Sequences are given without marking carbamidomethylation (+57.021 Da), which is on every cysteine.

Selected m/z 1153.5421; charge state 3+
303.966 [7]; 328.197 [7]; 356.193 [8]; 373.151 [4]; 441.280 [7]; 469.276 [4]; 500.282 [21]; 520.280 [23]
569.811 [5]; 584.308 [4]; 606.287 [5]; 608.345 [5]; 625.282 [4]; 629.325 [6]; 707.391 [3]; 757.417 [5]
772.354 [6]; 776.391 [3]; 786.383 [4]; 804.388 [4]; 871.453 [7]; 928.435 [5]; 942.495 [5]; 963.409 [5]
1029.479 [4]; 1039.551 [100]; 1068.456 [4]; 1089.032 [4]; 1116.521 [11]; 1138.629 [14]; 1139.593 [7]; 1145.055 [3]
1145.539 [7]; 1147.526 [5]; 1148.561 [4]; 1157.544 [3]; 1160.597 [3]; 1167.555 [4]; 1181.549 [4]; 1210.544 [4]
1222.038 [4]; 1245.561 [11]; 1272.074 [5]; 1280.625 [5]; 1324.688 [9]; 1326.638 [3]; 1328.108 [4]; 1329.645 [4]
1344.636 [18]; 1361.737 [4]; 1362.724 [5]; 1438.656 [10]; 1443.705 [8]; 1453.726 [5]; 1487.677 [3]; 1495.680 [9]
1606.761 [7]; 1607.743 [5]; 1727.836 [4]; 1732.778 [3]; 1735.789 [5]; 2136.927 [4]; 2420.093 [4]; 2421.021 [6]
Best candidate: IGAGGIDGYLVEYCLEGSEEWVPANKEPVER and a sodium ion in place of a proton (+21.982 Da), position not fixed by the fragments
Chance of being right: 90%
Alternative assignments: n/a
Taxon: Mus musculus
Ions assigned: a5 (328.197), b5 (356.193), a6 (441.280), b6 (469.276), y4 (500.282), y9(2+) (520.280), y10(2+) (569.811), b7 (584.308), y5 (629.325), y6 (757.417), a9 (776.391), b9-H2O (786.383), b9 (804.388), y7 (871.453), y16(2+) (928.435), y8 (942.495), y9 (1039.551), y10 (1138.629), precursor-H2O(3+) (1147.526), b12 (1167.555), y20(2+) (1222.038), y11 (1324.688), y22(2+) (1328.108), y12 (1453.726), y25(2+) (1495.680), b16 (1732.778), b22 (2420.093)

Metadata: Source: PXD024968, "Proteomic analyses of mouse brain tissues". organism=Mus musculus. Cleaved with trypsin. Fragmentation by HCD; spectra measured on Q Exactive HF.